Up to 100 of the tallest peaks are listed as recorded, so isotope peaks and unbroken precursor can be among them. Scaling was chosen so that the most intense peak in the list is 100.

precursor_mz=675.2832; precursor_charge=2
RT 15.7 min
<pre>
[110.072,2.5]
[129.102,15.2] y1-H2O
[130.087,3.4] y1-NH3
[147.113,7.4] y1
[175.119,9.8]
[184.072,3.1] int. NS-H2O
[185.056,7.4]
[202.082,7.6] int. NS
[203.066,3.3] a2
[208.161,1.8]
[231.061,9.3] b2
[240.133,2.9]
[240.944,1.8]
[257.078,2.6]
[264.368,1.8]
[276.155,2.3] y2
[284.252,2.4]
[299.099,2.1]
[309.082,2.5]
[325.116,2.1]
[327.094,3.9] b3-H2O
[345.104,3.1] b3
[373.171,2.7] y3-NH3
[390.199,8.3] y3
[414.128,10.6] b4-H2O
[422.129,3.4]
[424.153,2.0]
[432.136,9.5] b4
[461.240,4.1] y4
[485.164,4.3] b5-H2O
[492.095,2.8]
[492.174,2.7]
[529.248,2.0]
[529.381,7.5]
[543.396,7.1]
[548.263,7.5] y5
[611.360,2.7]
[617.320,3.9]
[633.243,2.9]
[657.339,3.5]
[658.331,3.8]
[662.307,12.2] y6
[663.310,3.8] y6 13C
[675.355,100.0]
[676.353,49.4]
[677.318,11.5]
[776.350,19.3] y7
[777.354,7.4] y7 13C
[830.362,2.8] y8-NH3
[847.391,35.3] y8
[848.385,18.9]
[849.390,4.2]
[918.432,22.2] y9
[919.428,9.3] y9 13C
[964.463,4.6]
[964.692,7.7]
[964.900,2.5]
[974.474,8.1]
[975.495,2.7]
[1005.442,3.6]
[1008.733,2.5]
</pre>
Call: DDNSAANNSANEK (confident)
Modifications: none
Monoisotopic mass: 1348.5491 Da
Matched intensity: 42%
Source protein: Eukaryotic translation initiation factor 4 gamma 2 (EIF4G2, P78344)
Position in protein: 59-71
Organism: Homo sapiens
Precursor neutral mass: 1348.552 Da
Residues the ladder does not order: none

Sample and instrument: Origin (species): Homo sapiens. Conditions of this sample: material: cell line; strain: A2780CP70. Digestion was done with trypsin. Fragmentation | HCD.